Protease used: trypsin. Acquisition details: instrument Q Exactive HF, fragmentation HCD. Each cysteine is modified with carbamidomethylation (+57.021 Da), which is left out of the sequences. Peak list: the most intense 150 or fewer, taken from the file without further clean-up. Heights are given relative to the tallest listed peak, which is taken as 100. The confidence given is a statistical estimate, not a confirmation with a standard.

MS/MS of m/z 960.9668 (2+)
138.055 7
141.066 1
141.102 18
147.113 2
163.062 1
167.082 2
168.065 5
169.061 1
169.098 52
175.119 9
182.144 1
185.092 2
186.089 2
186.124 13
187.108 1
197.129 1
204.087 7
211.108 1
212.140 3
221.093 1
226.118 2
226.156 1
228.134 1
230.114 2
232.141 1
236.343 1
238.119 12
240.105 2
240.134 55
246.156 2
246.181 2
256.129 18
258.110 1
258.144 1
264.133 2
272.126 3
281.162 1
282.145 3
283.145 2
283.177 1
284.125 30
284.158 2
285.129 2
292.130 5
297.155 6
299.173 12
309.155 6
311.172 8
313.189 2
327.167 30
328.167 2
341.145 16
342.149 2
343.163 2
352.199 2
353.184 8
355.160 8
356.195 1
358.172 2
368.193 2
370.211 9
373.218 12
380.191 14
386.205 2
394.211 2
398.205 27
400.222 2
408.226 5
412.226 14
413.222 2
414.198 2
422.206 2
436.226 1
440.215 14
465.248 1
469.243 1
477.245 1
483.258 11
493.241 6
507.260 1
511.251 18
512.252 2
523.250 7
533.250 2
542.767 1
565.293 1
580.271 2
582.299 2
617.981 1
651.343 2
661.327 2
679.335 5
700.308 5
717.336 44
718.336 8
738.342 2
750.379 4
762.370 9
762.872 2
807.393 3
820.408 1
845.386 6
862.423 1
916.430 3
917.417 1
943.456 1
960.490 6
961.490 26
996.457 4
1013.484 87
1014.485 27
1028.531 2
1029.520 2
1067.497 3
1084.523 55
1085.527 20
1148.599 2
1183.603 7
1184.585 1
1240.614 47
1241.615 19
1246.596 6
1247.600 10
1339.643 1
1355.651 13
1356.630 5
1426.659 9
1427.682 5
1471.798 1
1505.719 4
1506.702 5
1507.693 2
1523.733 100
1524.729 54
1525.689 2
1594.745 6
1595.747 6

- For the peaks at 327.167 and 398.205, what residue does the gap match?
  With a residue mass of 71.037, alanine (A) matches the gap of 71.038.

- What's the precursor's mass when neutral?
  1919.919 Da, where the mass equals 2 times (m/z − 1.00728).

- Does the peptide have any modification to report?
  None to report.

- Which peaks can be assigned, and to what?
  141.066: b2-18; 141.102: int. PA-28; 167.082: int. SP-18; 169.098: int. PA; 175.119: y1; 185.092: int. SP; 226.118: int. QP; 228.134: a3; 238.119: b3-18; 240.134: int. PAA; 256.129: b3; 272.126: int. DGV; 284.125: int. PAD; 285.129: int. PAD M+1; 297.155: int. PAQ; 299.173: a4; 309.155: b4-18; 311.172: int. AAPA; 327.167: b4; 328.167: b4 M+1; 341.145: int. PADG; 342.149: int. PADG M+1; 343.163: int. ADGV; 355.160: int. APAD; 356.195: y3-17; 368.193: int. APAQ; 370.211: a5; 373.218: y3; 380.191: b5-18; 394.211: int. PAQP; 398.205: b5; 408.226: int. PAAPA; 440.215: int. PADGV; 477.245: b6-18; 511.251: int. PADGVA; 512.252: int. PADGVA M+1; 523.250: int. PAAPAD; 533.250: y4; 542.767: y10(2+); 700.308: y6-17; 717.336: y6; 718.336: y6 M+1; 738.342: b9; 762.370: y15(2+); 762.872: y15(2+) M+1; 845.386: y7; 916.430: y8; 996.457: y9-17; 1013.484: y9; 1014.485: y9 M+1; 1067.497: y10-17; 1084.523: y10; 1085.527: y10 M+1; 1183.603: y11; 1240.614: y12; 1241.615: y12 M+1; 1355.651: y13; 1426.659: y14; 1505.719: y15-18; 1506.702: y15-17; 1507.693: y15-17 M+1; 1523.733: y15; 1524.729: y15 M+1; 1594.745: y16; 1595.747: y16 M+1

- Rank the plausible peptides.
  * ASPAAPADGVAPAQPSCPTR - 0.98

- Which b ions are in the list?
  b3, b4, b5 and b9.